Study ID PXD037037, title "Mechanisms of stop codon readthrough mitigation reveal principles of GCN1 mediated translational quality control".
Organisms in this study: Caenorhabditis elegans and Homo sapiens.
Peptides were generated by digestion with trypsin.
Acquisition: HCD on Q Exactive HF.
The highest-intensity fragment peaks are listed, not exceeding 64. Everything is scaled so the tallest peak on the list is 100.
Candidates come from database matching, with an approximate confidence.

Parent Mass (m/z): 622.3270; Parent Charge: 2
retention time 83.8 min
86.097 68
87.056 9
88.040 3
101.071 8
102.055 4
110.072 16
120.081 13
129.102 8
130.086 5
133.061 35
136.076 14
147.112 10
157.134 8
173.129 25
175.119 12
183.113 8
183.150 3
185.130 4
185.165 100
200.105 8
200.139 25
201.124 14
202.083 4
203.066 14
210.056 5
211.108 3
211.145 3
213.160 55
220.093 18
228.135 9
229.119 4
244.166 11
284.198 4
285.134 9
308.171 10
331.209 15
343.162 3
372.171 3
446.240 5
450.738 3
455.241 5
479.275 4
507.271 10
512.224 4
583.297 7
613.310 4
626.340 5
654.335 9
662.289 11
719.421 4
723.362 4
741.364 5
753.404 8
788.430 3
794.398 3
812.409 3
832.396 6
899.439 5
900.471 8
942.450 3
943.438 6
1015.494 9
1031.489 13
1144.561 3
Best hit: VLAQGIHFSASN 99%
Modifications: none
Molecular formula: C55H86N16O17
Calculated monoisotopic mass: 1242.6357 Da
Mass error: +3.0 ppm
Matched intensity: 59%
Cleavages seen: 7 of 11
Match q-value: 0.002
Species: Caenorhabditis elegans
Observed mass: 1242.639 Da
Specificity: one end was not made by the enzyme
Identified fragments:
86.097 68 <imm. L/I>
87.056 9 <imm. N>
88.040 3 <unknown>
101.071 8 <imm. Q>
102.055 4 <unknown>
110.072 16 <imm. H>
120.081 13 <imm. F>
129.102 8 <unknown>
130.086 5 <unknown>
133.061 35 <y(1)>
136.076 14 <unknown>
147.112 10 <unknown>
157.134 8 <int(LA-CO)>
173.129 25 <unknown>
175.119 12 <unknown>
183.113 8 <unknown>
183.150 3 <unknown>
185.130 4 <int(LA)>
185.165 100 <a(2)>
200.105 8 <int(AQ)>
200.139 25 <unknown>
201.124 14 <unknown>
202.083 4 <y(2)-H2O>
203.066 14 <y(2)-NH3>
210.056 5 <unknown>
211.108 3 <unknown>
211.145 3 <unknown>
213.160 55 <b(2)>
220.093 18 <y(2)>
228.135 9 <unknown>
229.119 4 <unknown>
244.166 11 <unknown>
284.198 4 <b(3)>
285.134 9 <int(HF)>
308.171 10 <int(GIH)>
331.209 15 <unknown>
343.162 3 <unknown>
372.171 3 <unknown>
446.240 5 <unknown>
450.738 3 <unknown>
455.241 5 <int(GIHF)>
479.275 4 <unknown>
507.271 10 <unknown>
512.224 4 <unknown>
583.297 7 <unknown>
613.310 4 <unknown>
626.340 5 <unknown>
654.335 9 <unknown>
662.289 11 <y(6)>
719.421 4 <b(7)>
723.362 4 <unknown>
741.364 5 <unknown>
753.404 8 <unknown>
788.430 3 <unknown>
794.398 3 <unknown>
812.409 3 <unknown>
832.396 6 <y(8)>
899.439 5 <unknown>
900.471 8 <unknown>
942.450 3 <y(9)-H2O>
943.438 6 <unknown>
1015.494 9 <unknown>
1031.489 13 <y(10)>
1144.561 3 <unknown>